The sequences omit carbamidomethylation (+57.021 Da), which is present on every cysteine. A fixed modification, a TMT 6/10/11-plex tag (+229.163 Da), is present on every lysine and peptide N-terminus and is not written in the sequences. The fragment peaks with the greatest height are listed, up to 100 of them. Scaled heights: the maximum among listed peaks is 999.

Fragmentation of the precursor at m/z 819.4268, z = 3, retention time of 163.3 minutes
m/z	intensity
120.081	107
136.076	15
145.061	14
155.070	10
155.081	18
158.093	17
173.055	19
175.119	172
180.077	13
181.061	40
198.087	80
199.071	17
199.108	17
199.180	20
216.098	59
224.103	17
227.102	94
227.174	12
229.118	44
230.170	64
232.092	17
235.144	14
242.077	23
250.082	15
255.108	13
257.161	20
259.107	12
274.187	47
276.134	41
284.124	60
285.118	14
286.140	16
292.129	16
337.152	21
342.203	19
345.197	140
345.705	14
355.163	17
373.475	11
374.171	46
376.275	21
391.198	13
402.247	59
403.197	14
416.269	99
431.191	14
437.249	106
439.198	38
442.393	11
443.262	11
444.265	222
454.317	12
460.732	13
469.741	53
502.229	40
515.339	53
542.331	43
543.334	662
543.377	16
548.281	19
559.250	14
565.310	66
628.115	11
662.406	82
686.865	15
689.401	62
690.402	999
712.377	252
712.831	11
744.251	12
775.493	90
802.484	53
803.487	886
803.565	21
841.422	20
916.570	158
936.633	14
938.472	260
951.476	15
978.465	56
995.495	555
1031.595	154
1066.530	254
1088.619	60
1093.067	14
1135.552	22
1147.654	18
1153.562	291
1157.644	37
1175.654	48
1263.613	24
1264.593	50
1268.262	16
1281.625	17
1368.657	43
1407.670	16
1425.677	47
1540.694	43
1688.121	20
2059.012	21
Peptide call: DVVFLIDGSQSAGPEFQYVR
Reliability: 99%
Also possible: -
Chemical formula: C109[13C]4H171N26[15N]O34
Theoretical neutral mass: 2455.2586 Da
Error: -0.0 ppm
Bond coverage: 19 of 19
Source protein: Collagen alpha-3(VI) chain (COL6A3, P12111)
Protein positions: 1233-1252
Organism: Homo sapiens
Precursor neutral mass: 2455.259 Da
Fragment assignments: 175.119 = y1 +R | 274.187 = y2 +V | 437.249 = y3 +Y | 565.310 = y4 +Q | 712.377 = y5 +F | 841.422 = y6 +E | 938.472 = y7 +P | 469.741 = y7++ | 995.495 = y8 +G | 1066.530 = y9 +A | 1153.562 = y10 +S | 1281.625 = y11 +Q | 1368.657 = y12 +S | 1425.677 = y13 +G | 1540.694 = y14 +D | 345.197 = b1 +D | 444.265 = b2 +V | 543.334 = b3 +V | 690.402 = b4 +F | 803.487 = b5 +L | 916.570 = b6 +I | 1031.595 = b7 +D | 1088.619 = b8 +G | 1175.654 = b9 +S | 158.093 = y1-NH3 | 257.161 = y2-NH3 | 548.281 = y4-NH3 | 460.732 = y7-H2O++ | 978.465 = y8-NH3 | 1135.552 = y10-H2O | 1263.613 = y11-H2O | 1264.593 = y11-NH3 | 1407.670 = y13-H2O | 1157.644 = b9-H2O | 416.269 = a2 | 515.339 = a3 | 662.406 = a4 | 775.493 = a5 | 1147.654 = a9 | 145.061 = int GS | 155.081 = int GP | 173.055 = int DG | 198.087 = int SQ-H2O | 199.108 = int PE-CO | 199.180 = int LI-CO | 216.098 = int SQ | 227.102 = int PE | 227.174 = int LI | 229.118 = int ID | 276.134 = int FQ | 284.124 = int GPE | 286.140 = int IDG | 292.129 = int QY | 342.203 = int LID | 355.163 = int AGPE | 374.171 = int PEF | 391.198 = int QYV | 431.191 = int GPEF | 439.198 = int FQY | 502.229 = int PEFQ | 120.081 = imm(F) | 136.076 = imm(Y) | 230.170 = whole tag

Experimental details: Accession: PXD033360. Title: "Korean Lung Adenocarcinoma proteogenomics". The specimen is from Homo sapiens. Sample details: material: lung tissue; clinical group: never-smoker lung adenocarcinoma without EGFR or ALK alteration; extract: tryptic peptides, high-pH reversed-phase fraction, global proteome; fraction: 12. The peptides result from digestion with trypsin. Instrument = Q Exactive; fragmentation = HCD.